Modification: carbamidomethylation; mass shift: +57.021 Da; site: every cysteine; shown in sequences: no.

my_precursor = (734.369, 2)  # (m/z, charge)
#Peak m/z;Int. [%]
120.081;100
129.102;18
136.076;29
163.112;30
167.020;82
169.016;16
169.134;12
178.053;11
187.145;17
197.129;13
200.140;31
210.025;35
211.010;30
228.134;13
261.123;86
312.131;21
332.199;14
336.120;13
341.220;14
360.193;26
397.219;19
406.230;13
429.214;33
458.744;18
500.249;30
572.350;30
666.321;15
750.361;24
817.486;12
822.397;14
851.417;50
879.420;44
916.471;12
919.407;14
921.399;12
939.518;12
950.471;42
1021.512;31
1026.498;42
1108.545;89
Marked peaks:
y7	750.361
y8	851.417
y9	950.471
y10	1021.512
y11	1108.545
b2	261.123
b3	360.193
y1-18	129.102
b4-18	429.214
b5-18	500.249
a3	332.199
imm. F	120.081
Putative peptide: (+42.01)-AFVSAVTGDDSTKK (90%)
Matched intensity: 46%
Residues whose order the peaks leave open: A1-F2, G8-K14

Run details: Proteins were cut into peptides with trypsin. Precursors were fragmented using HCD; instrument: Q Exactive.